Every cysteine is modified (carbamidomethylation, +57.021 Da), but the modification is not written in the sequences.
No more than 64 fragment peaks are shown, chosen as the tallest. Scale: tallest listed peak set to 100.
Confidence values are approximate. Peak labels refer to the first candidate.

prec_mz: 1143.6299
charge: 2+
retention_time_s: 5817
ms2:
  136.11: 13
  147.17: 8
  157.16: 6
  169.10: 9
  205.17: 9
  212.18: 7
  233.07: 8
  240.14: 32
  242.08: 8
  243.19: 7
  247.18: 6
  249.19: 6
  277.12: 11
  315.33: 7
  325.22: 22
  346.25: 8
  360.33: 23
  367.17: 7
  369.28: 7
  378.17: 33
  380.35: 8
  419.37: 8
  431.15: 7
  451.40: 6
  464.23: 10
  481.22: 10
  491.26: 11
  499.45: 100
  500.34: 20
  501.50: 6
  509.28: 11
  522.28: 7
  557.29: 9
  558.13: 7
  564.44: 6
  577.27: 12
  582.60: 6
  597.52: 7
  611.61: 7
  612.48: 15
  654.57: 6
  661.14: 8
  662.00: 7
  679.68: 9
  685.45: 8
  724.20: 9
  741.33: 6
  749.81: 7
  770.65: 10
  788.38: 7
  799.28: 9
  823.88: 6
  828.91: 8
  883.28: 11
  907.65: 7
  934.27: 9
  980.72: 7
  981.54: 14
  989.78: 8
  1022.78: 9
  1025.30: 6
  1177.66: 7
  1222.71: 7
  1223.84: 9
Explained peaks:
136.11  immonium Y
147.17  y1
249.19  a2
277.12  b2
360.33  b3-H2O
378.17  b3
481.22  a4 or y5-H2O
491.26  b4-H2O
499.45  y5
500.34  y5 M+1
509.28  b4
612.48  y6
770.65  y8
980.72  y10
1222.71  y12
Rank 1: LYTMIQGGSINQPISAIPAAIK, 90%
Mods: none
Elemental formula: C103H172N26O30S
Theoretical neutral mass: 2285.2453 Da
Precursor mass error: -0.0 ppm
Matched intensity: 41%
Bonds covered: 9 of 21
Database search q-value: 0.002
From protein: Probable glucan endo-1,3-beta-glucosidase eglC (FOXG_06359, A0A0J9WLP2)
Location: 62-83
Observed mass: 2285.245 Da

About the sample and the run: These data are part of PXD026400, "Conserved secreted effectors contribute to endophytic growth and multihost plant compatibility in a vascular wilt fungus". The biological material was derived from Fusarium oxysporum f. sp. lycopersici 4287. Sample details: strain: 4287; extract: secreted proteins, 3 kDa cutoff concentrate, in-gel trypsin digest. Protein cleavage by trypsin. The data come from LTQ Orbitrap Elite. Low-resolution MS/MS; allow 0.5 m/z on fragment masses.